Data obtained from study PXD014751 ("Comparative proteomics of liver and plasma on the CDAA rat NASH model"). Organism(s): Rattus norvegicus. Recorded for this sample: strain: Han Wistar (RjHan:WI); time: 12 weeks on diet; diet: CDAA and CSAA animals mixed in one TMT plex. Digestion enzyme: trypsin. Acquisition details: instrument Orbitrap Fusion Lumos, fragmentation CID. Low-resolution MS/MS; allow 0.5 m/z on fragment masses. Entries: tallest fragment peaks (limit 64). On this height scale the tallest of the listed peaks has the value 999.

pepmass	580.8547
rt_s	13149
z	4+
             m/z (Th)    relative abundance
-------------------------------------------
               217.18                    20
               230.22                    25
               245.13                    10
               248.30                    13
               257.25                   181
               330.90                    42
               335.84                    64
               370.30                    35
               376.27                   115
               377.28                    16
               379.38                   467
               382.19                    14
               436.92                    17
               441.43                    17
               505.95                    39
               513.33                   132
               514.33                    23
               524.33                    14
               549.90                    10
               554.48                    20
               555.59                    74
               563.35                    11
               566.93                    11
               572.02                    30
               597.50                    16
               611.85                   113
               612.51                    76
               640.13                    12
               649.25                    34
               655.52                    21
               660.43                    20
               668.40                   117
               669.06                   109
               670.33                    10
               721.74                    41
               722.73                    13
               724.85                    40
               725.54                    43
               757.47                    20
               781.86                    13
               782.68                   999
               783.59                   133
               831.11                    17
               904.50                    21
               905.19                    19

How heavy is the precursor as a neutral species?
That works out to 2319.390 Da: (m/z − 1.00728) × 4.

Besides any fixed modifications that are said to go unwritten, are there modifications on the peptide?
Yes, this peptide carries a TMT 6/10/11-plex tag on the N-terminus, a TMT 6/10/11-plex tag on K1 and a TMT 6/10/11-plex tag on K13.

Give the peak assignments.
257.25  y2^2
330.90  y3^2
376.27  y1
377.28  y1 isotope
379.38  y4^2
505.95  b4^2
513.33  y2
514.33  y2 isotope
555.59  b5^2
611.85  b6^2
660.43  y3
668.40  b7^2
724.85  b8^2
757.47  y4
782.68  b9^2
904.50  b11^2

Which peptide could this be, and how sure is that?
- (tmt)-K(tmt)FFEVILIDPFHK(tmt)	99%

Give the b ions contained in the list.
b4, b5, b6, b7, b8, b9 and b11.

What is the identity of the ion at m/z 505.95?
That's b4^2 at m/z 505.95, in other words the first 4 residues (KFFE), charge 2+.

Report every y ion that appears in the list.
y1, y2, y3 and y4.